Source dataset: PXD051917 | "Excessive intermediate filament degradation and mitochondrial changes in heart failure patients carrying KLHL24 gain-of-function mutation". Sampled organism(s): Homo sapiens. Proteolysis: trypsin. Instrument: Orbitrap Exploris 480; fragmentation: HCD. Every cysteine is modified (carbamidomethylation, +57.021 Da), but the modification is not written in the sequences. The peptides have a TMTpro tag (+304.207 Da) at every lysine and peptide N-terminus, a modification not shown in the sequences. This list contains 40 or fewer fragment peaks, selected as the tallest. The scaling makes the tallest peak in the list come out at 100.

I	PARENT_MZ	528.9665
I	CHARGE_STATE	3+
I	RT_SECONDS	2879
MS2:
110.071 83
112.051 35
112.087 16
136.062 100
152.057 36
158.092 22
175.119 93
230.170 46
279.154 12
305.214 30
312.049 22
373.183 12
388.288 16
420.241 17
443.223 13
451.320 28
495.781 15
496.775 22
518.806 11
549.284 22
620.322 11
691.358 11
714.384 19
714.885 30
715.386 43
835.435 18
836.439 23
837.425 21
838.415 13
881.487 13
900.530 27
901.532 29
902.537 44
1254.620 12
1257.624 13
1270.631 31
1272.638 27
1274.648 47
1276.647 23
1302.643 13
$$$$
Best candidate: EDAAATKDR
Assignment confidence: 0.98
Mods: only the fixed ones | Formula: C54[13C]14H115N15[15N]4O23 | Calculated monoisotopic mass: 1583.8764 Da | Precursor mass error: +0.8 ppm | Explained intensity: 19% | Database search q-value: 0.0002 | Protein's organism: Homo sapiens | Stretches of unproven order: E1-D2, A5-D8
Ions assigned: imm(R-NH3) 112.087, y1-NH3 158.092, y1 175.119, intact tag 305.214, y7++ 518.806, b2 549.284, b3 620.322, b4 691.358